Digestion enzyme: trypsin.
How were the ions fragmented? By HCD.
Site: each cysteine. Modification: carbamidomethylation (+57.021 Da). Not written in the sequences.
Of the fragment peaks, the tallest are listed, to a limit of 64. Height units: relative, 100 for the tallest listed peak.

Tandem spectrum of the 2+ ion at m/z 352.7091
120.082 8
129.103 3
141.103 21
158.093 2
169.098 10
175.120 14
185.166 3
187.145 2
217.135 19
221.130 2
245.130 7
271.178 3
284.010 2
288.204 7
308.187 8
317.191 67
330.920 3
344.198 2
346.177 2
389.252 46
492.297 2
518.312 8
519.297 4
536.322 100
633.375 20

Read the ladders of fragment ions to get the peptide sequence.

Since the precursor at m/z 352.7091 has charge 2+, its neutral mass is 703.404 Da.

Take water plus a proton (19.018) as the start and read the y series from the C-terminus:
y1 175.120: +156.102 = R
y2 288.204: +113.084 = L/I
y3 389.252: +101.048 = T
y4 536.322: +147.070 = F
y5 633.375: +97.053 = P
Spacing between the final y ion and MH+: 71.04 = A

The peptide assignment is APFTLR, for which the calculated mass is 703.402 Da. These steps cannot tell L from I.

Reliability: 0.99
Annotation:
imm(F)	120.082
a2	141.103
y1-NH3	158.093
b2	169.098
y1	175.120
int(PF-CO)	217.135
int(PF)	245.130
y2-NH3	271.178
y2	288.204
y5-H2O^2	308.187
y5^2	317.191
p-NH3^2	344.198
int(PFT)	346.177
y3	389.252
y4-H2O	518.312
y4-NH3	519.297
y4	536.322
y5	633.375